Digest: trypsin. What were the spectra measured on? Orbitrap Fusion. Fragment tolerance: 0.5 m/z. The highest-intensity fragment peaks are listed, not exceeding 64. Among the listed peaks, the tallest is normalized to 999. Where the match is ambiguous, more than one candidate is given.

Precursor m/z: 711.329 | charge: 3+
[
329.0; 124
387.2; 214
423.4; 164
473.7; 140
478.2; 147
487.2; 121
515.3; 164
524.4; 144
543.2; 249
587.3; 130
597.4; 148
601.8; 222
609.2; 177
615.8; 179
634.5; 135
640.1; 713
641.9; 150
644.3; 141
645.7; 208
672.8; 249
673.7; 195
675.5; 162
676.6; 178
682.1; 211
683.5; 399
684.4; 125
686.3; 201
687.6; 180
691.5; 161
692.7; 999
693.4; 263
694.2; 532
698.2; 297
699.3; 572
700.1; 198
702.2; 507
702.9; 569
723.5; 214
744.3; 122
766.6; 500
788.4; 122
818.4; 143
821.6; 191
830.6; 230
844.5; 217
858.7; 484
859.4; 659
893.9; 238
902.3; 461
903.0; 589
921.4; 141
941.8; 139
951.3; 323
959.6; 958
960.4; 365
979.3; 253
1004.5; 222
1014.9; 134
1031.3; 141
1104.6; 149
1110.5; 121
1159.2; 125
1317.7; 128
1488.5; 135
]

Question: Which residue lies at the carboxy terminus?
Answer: R (arginine).

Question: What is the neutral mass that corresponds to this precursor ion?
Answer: 2130.965 Da; that is (m/z − 1.00728) times 3.

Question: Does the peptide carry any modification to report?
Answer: Negative.

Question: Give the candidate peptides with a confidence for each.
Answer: DVNSGQSVKDEEAEEKPDR (99%)

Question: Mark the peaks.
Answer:
* 959.6 = y17 2+
* 640.1 = y17 3+
* 766.6 = y13 2+
* 858.7 = y15 2+
* 902.3 = y16 2+
* 830.6 = y14 2+
* 844.5 = y7
* 387.2 = y3
* 821.6 = y14-H2O 2+
* 515.3 = y4
* 644.3 = y5
* 1488.5 = b14
* 329.0 = b3
* 487.2 = y8 2+